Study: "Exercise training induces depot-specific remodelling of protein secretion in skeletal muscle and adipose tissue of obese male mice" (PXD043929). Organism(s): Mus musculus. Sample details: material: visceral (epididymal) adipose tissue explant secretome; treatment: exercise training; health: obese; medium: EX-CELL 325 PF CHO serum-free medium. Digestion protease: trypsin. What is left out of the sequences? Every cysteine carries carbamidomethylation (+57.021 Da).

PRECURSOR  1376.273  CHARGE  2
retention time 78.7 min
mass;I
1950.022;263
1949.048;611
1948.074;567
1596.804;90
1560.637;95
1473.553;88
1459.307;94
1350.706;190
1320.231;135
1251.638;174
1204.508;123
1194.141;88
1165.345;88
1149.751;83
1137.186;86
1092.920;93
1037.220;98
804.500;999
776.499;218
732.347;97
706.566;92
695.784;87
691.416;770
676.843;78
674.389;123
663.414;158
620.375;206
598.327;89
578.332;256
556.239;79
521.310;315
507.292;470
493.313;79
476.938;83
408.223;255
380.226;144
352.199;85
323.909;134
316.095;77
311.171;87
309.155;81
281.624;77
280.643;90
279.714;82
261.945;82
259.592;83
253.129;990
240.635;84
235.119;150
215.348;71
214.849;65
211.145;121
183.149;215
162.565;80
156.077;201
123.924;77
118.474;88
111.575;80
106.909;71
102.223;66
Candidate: LPPNVVAIPDVVQAATGADILVFVVPH
ID confidence: highly likely
Modifications: none
Theoretical neutral mass: 2750.5371 Da
Explained intensity: 58%
Protein's organism: Mus musculus
Peak annotations: 156.077: y1+, 183.149: a2+, 211.145: b2+, 235.119: y2-H2O+, 253.129: y2+, 309.155: int(PPN), 311.171: int(PNV), 352.199: y3+, 408.223: int(PPNV), 493.313: a5+, 507.292: int(PPNVV), 521.310: b5+, 578.332: int(PPNVVA), 598.327: y5+, 620.375: b6+, 674.389: b7-NH3+, 691.416: b7+, 776.499: a8+, 804.500: b8+, 1948.074: y19+